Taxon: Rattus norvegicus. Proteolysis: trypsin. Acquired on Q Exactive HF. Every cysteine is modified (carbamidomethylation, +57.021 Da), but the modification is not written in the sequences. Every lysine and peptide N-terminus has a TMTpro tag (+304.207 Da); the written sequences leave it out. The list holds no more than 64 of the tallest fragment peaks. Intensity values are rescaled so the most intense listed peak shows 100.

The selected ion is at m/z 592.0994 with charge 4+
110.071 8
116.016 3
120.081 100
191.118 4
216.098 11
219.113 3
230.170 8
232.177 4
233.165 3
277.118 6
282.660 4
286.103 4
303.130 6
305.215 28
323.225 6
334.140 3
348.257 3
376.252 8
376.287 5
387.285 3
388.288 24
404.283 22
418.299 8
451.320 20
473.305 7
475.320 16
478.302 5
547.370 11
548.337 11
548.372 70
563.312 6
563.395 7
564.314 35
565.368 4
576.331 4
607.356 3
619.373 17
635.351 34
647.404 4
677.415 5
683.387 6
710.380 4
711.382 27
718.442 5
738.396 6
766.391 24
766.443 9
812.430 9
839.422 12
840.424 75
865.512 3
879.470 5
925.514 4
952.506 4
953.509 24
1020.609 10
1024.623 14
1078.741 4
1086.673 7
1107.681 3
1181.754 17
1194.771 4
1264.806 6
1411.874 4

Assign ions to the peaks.
m/z 451.320: y1
m/z 548.372: y2
m/z 1194.771: y5
m/z 404.283: b1
m/z 564.314: b2
m/z 711.382: b3
m/z 840.424: b4
m/z 953.509: b5
m/z 376.287: a1
m/z 683.387: a3
m/z 812.430: a4
m/z 925.514: a5
m/z 191.118: internal-FA-28
m/z 219.113: internal-FA
m/z 277.118: internal-FE
m/z 334.140: internal-FAD
m/z 548.337: internal-DK
m/z 619.373: internal-ADK
m/z 647.404: internal-DKV
m/z 718.442: internal-ADKV
m/z 766.443: internal-FADK
m/z 120.081: F immonium
m/z 305.215: cleaved tag

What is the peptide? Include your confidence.
VCFELFADKVPK (prob. 0.99)

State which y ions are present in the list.
y1, y2 and y5.